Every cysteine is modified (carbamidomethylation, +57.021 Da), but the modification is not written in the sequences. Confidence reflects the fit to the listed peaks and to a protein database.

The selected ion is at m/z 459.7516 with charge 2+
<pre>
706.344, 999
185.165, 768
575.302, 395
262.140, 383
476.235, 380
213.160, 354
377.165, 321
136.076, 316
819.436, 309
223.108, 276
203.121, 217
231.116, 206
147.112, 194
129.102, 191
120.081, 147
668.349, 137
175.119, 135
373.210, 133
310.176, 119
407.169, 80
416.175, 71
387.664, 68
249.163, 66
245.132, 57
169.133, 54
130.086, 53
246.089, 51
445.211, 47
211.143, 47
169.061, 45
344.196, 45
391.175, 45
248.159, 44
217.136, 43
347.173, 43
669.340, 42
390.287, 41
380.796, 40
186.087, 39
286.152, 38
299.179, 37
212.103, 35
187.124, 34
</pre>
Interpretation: VLMVVDDK
Assignment confidence: confident, 99%
PTMs: none | Chemical formula: C40H71N9O13S | Theoretical neutral mass: 917.4892 Da | Precursor mass error: -0.6 ppm | Intensity explained: 69% | Backbone bonds with an ion: 7 of 7 | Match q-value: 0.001 | Residues whose order the peaks leave open: none
Assignments: 129.102 is y1-H2O, 130.086 is y1-NH3, 147.112 is y1, 185.165 is a2, 203.121 is int. MV-CO, 213.160 is b2, 217.136 is int. LM-CO, 231.116 is int. MV, 245.132 is int. LM, 262.140 is y2, 344.196 is b3, 377.165 is y3, 445.211 is int. MVVD, 476.235 is y4, 575.302 is y5, 706.344 is y6, 819.436 is y7

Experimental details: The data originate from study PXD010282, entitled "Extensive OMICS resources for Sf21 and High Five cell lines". Species in the dataset: Spodoptera frugiperda and Trichoplusia ni. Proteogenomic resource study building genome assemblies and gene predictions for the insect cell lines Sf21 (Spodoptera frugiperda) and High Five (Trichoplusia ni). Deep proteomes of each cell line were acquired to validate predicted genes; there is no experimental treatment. The sample: strain: High Five; material: cells; extract: tryptic peptides, high pH reversed-phase prefractionated; method: MaxQuant Andromeda peak list, HCD FTMS. Digestion protease: trypsin. Multiply charged fragments may be listed at their singly charged m/z, since the data were charge-deconvoluted.